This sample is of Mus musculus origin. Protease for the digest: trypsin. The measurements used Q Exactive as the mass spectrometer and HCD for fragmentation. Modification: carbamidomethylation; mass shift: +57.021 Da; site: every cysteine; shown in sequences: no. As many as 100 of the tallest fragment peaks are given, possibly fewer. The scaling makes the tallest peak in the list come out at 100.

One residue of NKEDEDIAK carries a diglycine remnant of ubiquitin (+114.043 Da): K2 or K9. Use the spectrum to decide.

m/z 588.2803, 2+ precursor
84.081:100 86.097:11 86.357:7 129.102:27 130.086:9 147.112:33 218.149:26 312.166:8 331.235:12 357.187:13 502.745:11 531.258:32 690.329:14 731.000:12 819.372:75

K2 carries the modification: NK(gg)EDEDIAK. Fits K2, not K9: y1 at 147.112, y2 at 218.149 and y7 at 819.372.

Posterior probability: 99%
Fragment ions: 84.081: Imm-K-NH3 | 819.372: y7 | 147.112: y1 | 531.258: y8^2+ | 129.102: y1-H2O | 218.149: y2 | 690.329: y6 | 357.187: b2 | 331.235: y3 | 86.097: Imm-L/I | 130.086: y1-NH3